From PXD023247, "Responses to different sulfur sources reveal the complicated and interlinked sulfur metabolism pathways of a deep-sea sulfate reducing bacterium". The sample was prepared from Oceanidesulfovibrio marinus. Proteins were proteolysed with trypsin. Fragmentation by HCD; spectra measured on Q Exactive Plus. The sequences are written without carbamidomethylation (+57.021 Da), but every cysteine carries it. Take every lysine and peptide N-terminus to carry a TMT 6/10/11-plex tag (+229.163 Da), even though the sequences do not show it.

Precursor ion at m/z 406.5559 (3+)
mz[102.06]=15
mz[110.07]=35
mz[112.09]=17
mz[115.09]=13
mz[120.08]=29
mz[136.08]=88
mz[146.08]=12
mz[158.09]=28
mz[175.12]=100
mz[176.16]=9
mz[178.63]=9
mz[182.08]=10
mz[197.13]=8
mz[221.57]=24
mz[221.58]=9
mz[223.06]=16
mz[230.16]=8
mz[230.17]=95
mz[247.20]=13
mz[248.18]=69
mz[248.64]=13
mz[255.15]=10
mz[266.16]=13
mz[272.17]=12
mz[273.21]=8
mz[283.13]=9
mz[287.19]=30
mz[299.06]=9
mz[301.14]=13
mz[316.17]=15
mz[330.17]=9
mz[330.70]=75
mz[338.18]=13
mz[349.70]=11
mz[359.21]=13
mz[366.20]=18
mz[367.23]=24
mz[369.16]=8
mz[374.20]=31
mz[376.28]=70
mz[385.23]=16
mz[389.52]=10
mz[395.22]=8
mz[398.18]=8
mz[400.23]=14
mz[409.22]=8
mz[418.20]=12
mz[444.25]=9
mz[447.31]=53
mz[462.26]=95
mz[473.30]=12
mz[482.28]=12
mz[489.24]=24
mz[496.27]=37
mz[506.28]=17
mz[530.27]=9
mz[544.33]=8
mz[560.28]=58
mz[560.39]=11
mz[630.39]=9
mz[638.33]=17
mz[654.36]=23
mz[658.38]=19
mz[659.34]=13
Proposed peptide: MTPVAANER
Probability correct: 99%
Alternatives: none in contention
Modified residues: only the fixed ones
Formula: C48[13C]4H89N14[15N]O16S
Precursor mass error: +1.8 ppm
Share of listed intensity explained: 32%
Cleavages seen: 5 of 8
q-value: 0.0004
From protein: 2-oxoglutarate oxidoreductase (DQK91_04190, A0A6P1ZN89)
Observed mass: 1216.646 Da
Residues whose order the peaks leave open: M1-T2, P3-V4, N7-E8
Peak identities: immonium E = 102.06 | immonium R-NH3 = 112.09 | y1-NH3 = 158.09 | y1 = 175.12 | whole tag = 230.17 | y3 = 418.20 | b2-H2O = 444.25 | b2 = 462.26 | y4 = 489.24 | y5 = 560.28 | a4 = 630.39 | b4 = 658.38